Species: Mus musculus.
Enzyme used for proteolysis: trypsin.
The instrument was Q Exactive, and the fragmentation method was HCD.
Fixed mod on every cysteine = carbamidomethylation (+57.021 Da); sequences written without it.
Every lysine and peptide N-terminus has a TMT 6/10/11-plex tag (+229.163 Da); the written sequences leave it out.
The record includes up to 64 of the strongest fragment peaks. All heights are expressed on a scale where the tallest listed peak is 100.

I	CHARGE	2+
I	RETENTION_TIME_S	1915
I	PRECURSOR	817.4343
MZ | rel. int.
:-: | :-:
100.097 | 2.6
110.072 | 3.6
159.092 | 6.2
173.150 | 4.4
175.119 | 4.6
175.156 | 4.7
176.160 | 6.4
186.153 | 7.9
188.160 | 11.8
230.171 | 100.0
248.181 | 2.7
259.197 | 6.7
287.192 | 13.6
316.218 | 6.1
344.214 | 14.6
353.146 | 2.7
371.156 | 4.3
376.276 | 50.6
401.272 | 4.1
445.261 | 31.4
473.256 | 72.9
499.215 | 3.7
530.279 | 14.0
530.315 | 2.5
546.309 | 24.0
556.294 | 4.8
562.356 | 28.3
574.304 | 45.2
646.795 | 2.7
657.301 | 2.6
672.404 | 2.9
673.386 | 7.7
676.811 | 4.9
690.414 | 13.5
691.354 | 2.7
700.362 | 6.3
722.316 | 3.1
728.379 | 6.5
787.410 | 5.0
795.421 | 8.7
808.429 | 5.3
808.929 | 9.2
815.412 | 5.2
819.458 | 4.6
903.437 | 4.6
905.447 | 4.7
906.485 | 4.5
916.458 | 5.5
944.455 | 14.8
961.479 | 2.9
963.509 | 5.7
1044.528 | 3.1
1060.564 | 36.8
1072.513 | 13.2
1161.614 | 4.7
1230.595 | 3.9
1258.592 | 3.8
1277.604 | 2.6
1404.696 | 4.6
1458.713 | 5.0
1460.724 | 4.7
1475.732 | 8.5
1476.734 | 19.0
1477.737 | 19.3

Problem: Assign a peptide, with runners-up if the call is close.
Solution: GGETPGSEQWK
Estimated probability: 0.99
Next best: none found

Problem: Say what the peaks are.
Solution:
159.092	immonium W
230.171	whole tag
259.197	a1
287.192	b1
316.218	a2
344.214	b2
371.156	int(PGSE)
376.276	y1
445.261	a3
473.256	b3
499.215	int(PGSEQ)
546.309	a4
556.294	b4-H2O
562.356	y2
574.304	b4
672.404	y3-H2O
673.386	y3-NH3
690.414	y3
728.379	b6
808.429	precursor-H2O²⁺
808.929	precursor-H2O²⁺+i
815.412	b7
819.458	y4
906.485	y5
916.458	a8
944.455	b8
963.509	y6
1060.564	y7
1072.513	b9
1161.614	y8
1230.595	a10
1258.592	b10

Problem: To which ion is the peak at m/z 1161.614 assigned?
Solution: m/z 1161.614: y8, the last 8 residues (TPGSEQWK), charge 1+.

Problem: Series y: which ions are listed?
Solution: y1, y2, y3, y4, y5, y6, y7 and y8.